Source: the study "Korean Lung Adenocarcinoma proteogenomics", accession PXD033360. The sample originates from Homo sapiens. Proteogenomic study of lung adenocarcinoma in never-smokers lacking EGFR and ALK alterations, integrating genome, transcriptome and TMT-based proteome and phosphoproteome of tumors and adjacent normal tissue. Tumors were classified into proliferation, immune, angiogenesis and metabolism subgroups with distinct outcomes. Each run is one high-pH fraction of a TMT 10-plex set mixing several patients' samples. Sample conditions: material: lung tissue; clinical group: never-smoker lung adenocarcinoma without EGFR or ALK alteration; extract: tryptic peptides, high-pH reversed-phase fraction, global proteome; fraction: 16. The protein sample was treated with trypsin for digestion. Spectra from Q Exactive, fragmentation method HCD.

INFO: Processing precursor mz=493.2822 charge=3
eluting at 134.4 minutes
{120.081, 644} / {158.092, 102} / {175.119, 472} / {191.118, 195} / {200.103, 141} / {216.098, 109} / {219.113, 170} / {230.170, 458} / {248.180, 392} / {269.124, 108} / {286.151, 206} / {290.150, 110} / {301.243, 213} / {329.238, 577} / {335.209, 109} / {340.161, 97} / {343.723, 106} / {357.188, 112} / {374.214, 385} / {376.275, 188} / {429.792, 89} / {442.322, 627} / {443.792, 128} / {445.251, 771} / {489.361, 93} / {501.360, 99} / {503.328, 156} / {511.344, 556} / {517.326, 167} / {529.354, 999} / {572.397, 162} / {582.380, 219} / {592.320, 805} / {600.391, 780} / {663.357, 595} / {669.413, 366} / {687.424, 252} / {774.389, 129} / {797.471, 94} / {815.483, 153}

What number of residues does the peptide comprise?
Number of residues: 12.

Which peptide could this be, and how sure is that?
1) (tmt)-VLSASQAFAAQR	99%

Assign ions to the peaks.
immonium F: 120.081
y1-NH3: 158.092
y1: 175.119
internal AF-CO: 191.118
internal QA: 200.103
internal SQ: 216.098
internal AF: 219.113
tag ion: 230.170
y2-NH3: 286.151
internal AFA: 290.150
a1: 301.243
b1: 329.238
y3-NH3: 357.188
y3: 374.214
b2: 442.322
y4: 445.251
a3: 501.360
b3-H2O: 511.344
b3: 529.354
a4: 572.397
b4-H2O: 582.380
y5: 592.320
b4: 600.391
y6: 663.357
b5-H2O: 669.413
b5: 687.424
y7-NH3: 774.389
b6-H2O: 797.471
b6: 815.483

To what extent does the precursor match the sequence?
The theoretical value, m/z 493.2823, yields a relative error of -0.3 ppm.

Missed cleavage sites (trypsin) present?
No, none.

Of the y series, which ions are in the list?
y1, y3, y4, y5 and y6.

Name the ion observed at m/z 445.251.
The annotation at m/z 445.251 is y4, which stands for the last 4 residues (AAQR), charge 1+.